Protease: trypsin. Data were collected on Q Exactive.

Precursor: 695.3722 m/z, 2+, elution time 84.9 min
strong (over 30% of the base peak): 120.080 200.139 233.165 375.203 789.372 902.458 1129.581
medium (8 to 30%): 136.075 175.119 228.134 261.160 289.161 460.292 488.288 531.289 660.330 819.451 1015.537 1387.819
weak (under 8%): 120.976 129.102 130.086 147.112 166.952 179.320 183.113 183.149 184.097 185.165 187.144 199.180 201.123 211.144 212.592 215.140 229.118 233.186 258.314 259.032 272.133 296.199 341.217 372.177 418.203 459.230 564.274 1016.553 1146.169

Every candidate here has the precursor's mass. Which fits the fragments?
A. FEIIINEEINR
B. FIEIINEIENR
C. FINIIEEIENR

It's C: FINIIEEIENR.

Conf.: very strong
Labelled peaks: y1 (175.119), y2 (289.161), y3 (418.203), y4 (531.289), y5 (660.330), y6 (789.372), y7 (902.458), y8 (1015.537), y9 (1129.581), b2 (261.160), b3 (375.203), b4 (488.288), y2-NH3 (272.133), a2 (233.165), a4 (460.292), int(IN-CO) (200.139), int(IN) (228.134), int(INI) (341.217), int(IEE) (372.177), F immonium (120.080)